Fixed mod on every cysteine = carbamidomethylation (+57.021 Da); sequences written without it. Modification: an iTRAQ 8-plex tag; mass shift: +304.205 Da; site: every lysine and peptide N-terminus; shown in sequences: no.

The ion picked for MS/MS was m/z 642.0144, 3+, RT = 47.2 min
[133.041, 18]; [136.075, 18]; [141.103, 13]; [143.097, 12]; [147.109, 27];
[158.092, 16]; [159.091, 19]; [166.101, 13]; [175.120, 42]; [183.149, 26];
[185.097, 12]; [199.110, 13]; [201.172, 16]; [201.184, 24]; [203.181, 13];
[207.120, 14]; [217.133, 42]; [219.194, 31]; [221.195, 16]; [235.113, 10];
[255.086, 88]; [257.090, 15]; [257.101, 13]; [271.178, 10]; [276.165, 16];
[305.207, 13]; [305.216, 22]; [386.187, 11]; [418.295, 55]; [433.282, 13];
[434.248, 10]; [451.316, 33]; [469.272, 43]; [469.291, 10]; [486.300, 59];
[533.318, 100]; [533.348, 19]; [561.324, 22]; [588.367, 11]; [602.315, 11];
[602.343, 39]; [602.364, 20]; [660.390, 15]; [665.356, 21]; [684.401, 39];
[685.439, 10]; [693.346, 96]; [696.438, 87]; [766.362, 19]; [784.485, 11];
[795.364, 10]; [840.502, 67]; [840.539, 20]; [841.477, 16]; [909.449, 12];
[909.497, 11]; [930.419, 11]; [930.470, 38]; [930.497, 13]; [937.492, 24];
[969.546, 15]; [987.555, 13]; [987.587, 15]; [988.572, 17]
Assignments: y1 +R at 175.120 | y4 +PTL at 486.300 | y6 +PI at 696.438 | y8 +GS at 840.502 | y9 +F at 987.555 | b1 +L at 418.295 | b2 +D at 533.318 | b3 +C at 693.346 | b5 +PF at 937.492 | y1-NH3 at 158.092 | y2-NH3 at 271.178 | y4-NH3 at 469.272 | y9-H2O at 969.546 | a3 at 665.356 | immonium C(cam) at 133.041
Peptide matches:
#1 LDCPFFGSPIPTLR (0.99)
PTMs: only the fixed ones
Chemical formula: C82[13C]7H138N21[15N]O23S
Monoisotopic mass: 1923.0231 Da
Precursor error: -0.9 ppm
Matched intensity: 41%
Backbone bonds with an ion: 8 of 13
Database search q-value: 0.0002
Organism: Felis catus

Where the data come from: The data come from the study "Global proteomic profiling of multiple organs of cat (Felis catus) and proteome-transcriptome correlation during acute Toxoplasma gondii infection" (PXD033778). The sample was prepared from Felis catus. Conditions of this sample: time: 7 days post-infection. Digestion protease: trypsin. Measurements were performed with TripleTOF 5600 as the instrument.